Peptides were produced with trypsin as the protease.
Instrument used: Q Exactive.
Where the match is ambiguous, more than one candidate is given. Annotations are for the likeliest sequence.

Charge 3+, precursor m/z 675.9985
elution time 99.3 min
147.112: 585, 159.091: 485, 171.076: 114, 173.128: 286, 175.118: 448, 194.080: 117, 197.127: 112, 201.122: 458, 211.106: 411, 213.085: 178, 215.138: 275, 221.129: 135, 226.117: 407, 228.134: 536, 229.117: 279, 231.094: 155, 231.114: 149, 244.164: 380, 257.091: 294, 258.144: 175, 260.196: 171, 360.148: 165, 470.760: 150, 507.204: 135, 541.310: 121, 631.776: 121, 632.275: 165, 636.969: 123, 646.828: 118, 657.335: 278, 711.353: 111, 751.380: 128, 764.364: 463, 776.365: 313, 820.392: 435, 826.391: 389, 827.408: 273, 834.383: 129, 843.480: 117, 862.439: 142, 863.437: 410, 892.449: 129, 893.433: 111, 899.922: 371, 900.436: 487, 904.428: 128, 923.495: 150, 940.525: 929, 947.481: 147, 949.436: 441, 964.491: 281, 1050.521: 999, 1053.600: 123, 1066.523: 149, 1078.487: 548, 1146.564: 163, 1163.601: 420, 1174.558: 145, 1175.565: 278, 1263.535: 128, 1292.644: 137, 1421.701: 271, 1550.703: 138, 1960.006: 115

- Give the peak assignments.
  147.112 = y1 +K | 892.449 = y7 | 1050.521 = y9 +SA | 1163.601 = y10 +I | 1292.644 = y11 +E | 646.828 = y11²⁺ | 826.391 = y14²⁺ +TEE | 899.922 = y15²⁺ +F | 228.134 = b2 +VQ | 258.144 = y2-H2O | 1146.564 = y10-NH3 | 211.106 = b2-NH3 | 507.204 = int. FTEE

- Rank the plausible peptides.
  VQFTEEEISAMRSELEK 0.99

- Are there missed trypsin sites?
  Missed sites: 1, after R12.

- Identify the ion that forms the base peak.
  The ion at m/z 1050.521 is y9, corresponding to the last 9 residues (SAMRSELEK), charge 1+.

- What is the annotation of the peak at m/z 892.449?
  m/z 892.449 is identified as y7, representing the last 7 residues (MRSELEK), charge 1+.